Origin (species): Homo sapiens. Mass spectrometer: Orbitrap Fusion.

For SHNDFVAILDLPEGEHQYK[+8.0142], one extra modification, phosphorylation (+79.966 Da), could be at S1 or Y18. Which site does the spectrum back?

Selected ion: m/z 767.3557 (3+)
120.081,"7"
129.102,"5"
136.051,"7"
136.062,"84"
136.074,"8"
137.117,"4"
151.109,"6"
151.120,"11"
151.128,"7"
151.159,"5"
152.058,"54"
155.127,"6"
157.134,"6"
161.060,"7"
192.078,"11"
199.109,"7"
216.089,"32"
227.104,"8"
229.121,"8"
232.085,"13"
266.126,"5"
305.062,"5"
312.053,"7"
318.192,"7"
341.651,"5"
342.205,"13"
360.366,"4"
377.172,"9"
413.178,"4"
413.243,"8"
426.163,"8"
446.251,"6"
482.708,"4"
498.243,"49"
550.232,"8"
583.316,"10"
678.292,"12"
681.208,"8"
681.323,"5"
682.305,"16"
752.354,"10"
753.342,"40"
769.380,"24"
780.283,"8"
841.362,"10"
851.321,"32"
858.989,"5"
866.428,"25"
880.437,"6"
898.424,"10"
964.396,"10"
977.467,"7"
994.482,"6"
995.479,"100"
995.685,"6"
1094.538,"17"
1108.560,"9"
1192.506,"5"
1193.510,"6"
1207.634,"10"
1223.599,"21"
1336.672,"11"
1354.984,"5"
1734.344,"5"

Modification at S1 explains y8^2 at 498.243, b7 at 851.321 and y8 at 995.479; modification at Y18 does not. S1 is the site: S[+79.9663]HNDFVAILDLPEGEHQYK[+8.0142].

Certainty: high, 99%
Explained peaks:
155.127	y1
318.192	y2
446.251	y3
583.316	y4
769.380	y6
898.424	y7
995.479	y8
498.243	y8^2
1108.560	y9
1223.599	y10
1336.672	y11
305.062	b2
681.208	b5
780.283	b6
851.321	b7
426.163	b7^2
964.396	b8
482.708	b8^2
1192.506	b10
137.117	y1-18
752.354	y6-17
977.467	y8-18
682.305	b6-98
341.651	b6-98^2
753.342	b7-98
377.172	b7-98^2
866.428	b8-98
1094.538	b10-98
1207.634	b11-98
199.109	int(PE-28)
227.104	int(PE)
229.121	int(LD)
266.126	int(HQ)
342.205	int(ILD)
413.243	int(AILD)
550.232	int(PEGEH)
678.292	int(PEGEHQ)
120.081	Imm-F
136.074	Imm-Y
1193.510	b10 isotope